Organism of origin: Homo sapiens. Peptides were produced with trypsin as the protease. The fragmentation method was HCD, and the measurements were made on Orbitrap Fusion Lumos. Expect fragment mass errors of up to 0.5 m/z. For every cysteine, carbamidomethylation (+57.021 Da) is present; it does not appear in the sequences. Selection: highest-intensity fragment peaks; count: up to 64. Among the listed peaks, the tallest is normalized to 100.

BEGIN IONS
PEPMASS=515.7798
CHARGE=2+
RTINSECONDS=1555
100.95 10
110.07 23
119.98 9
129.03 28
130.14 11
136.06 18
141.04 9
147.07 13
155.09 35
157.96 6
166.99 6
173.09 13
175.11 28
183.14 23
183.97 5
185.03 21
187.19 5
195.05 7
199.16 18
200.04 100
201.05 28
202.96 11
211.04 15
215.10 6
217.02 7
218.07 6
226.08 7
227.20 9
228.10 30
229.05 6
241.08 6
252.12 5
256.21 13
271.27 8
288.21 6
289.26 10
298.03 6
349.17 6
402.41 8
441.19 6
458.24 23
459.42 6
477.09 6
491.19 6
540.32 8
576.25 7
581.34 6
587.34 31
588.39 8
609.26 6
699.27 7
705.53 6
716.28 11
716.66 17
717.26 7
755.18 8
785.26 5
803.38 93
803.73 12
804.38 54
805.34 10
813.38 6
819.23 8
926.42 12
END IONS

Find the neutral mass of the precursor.
The value is 1029.545 Da, the product of (m/z − 1.00728) and 2.

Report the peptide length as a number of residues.
Residues: 10.

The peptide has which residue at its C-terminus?
K, lysine.

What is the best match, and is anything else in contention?
  NLSKPSDAAK - almost certain, 98%

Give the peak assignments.
y1-H2O	129.03
y1	147.07
a2	200.04
b2-NH3	211.04
y2	218.07
b2	228.10
y3	289.26
b3-NH3	298.03
y5	491.19
b5	540.32
b6-H2O	609.26
y7-NH3	699.27
y7	716.28
y8	803.38
b8	813.38